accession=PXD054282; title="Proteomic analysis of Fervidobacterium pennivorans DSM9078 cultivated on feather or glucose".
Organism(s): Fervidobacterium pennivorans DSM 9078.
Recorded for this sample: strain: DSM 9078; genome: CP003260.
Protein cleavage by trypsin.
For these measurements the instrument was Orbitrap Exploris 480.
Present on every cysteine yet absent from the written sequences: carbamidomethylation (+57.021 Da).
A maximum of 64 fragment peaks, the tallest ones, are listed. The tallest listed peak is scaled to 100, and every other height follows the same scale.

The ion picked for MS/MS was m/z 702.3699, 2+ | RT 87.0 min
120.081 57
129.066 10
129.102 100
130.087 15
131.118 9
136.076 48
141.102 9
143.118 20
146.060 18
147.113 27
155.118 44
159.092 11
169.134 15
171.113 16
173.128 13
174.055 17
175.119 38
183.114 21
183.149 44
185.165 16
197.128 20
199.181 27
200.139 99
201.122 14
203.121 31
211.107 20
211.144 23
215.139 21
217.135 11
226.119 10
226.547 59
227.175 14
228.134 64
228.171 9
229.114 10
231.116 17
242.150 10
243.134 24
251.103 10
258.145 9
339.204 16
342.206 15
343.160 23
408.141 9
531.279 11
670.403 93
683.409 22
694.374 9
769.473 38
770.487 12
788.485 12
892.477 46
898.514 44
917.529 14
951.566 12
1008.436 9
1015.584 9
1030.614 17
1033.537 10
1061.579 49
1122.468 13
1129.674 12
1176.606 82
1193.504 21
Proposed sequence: NLDYEVPVIWR
Conf.: 99%
Competing matches: none
Formula: C66H98N16O18 | Monoisotopic mass: 1402.7245 Da | Intensity explained: 38% | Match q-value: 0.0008 | Protein: Hydrolase of the HAD superfamily (Ferpe_0296, H9UA94) | Precursor neutral mass: 1402.725 Da | Order taken from the database: N1-L2, P7-W10
Explained peaks: 136.076: immonium Y, 159.092: immonium W, 175.119: y1, 200.139: a2, 211.107: b2-NH3, 228.134: b2, 343.160: b3, 408.141: internal DYE, 670.403: y5, 769.473: y6, 898.514: y7, 1061.579: y8, 1176.606: y9